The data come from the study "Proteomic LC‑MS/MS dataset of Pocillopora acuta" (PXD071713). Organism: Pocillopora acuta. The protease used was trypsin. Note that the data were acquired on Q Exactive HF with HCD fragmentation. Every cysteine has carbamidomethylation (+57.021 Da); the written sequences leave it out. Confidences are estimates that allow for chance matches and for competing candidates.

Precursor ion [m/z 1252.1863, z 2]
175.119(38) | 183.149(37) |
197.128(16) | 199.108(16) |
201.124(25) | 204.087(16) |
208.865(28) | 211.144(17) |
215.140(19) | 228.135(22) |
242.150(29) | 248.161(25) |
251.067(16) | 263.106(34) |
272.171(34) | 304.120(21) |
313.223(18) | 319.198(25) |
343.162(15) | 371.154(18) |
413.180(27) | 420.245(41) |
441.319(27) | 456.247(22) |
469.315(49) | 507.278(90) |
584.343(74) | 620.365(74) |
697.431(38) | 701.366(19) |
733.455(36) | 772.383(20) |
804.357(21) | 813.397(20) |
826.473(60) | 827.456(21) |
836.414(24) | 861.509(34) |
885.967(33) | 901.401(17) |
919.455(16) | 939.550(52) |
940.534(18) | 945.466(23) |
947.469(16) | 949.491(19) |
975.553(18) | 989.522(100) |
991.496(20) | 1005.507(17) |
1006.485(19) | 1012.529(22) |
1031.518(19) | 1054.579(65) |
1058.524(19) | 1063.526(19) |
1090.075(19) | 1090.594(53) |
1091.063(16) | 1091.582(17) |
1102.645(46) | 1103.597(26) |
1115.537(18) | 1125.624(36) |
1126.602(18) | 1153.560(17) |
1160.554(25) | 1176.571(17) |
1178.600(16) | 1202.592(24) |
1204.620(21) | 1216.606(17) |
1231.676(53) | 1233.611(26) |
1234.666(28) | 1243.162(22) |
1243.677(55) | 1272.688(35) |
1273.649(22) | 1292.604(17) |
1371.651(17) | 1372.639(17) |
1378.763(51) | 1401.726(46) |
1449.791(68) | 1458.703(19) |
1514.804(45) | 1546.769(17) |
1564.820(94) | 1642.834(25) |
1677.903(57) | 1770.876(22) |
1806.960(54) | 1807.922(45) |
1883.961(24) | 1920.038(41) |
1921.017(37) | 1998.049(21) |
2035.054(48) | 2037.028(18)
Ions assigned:
y2: 248.161
y3: 319.198
y4: 420.245
y5: 507.278
y6: 620.365
y7: 733.455
y8: 861.509
y10: 1102.645
y11: 1231.676
y12: 1378.763
y13: 1449.791
y14: 1564.820
y15: 1677.903
y16: 1806.960
y17: 1920.038
y18: 2035.054
b3: 313.223
b5: 469.315
b6: 584.343
b7: 697.431
b8: 826.473
b9: 939.550
b10: 1054.579
b11: 1125.624
b12: 1272.688
b13: 1401.726
b13^2: 701.366
b14: 1514.804
b16^2: 885.967
a5: 441.319
precursor-H2O^2: 1243.162
precursor-NH3^2: 1243.677
LS internal: 201.124
AGV internal: 228.135
LQ internal: 242.150
AGVD internal: 343.162
First choice: KLAGVDLEIDAFELQQILSTATK
Confidence: high, 99%
Formula: C112H187N27O37; Monoisotopic mass: 2502.3581 Da; Intensity explained: 52%; Bond coverage: 18 of 22; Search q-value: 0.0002; Protein match: Calpain catalytic domain-containing protein (pdam_00019720, A0A3M6TZA6); Precursor neutral mass: 2502.358 Da; Residues whose order the peaks leave open: K1-A3, G4-V5, T22-K23